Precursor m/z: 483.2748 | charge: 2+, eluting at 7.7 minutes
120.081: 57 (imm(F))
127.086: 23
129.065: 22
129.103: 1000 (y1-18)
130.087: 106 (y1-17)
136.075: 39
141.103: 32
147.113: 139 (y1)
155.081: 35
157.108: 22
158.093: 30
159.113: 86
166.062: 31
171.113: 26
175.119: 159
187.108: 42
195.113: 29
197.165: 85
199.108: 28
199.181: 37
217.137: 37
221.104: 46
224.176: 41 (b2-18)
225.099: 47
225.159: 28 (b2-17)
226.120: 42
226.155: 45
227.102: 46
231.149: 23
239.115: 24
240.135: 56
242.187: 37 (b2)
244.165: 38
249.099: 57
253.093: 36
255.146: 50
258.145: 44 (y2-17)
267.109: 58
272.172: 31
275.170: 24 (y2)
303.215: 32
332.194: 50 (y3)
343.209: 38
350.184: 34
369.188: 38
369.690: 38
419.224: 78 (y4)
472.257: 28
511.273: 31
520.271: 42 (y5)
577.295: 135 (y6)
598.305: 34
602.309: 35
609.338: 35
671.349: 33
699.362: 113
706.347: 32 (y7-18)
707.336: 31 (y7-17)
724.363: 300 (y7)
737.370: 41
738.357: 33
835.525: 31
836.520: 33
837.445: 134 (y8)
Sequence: KLFGTSGQK
Conf.: very strong
Competing matches: -
Modifications: none
Mass error: +0.9 ppm
Cleavages seen: 8 of 8
Observed mass: 964.535 Da
Residues whose order the peaks leave open: none

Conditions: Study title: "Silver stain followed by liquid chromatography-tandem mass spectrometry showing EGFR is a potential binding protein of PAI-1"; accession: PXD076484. The biological source of the sample is Homo sapiens. Recorded for this sample: strain: Panc-1; material: pancreatic ductal adenocarcinoma cells; treatment: pull-down with bait Flag-PAI-1; extract: anti-Flag immunoprecipitate. Protease used: trypsin. The instrument in this experiment was Q Exactive Plus; ions were fragmented by HCD.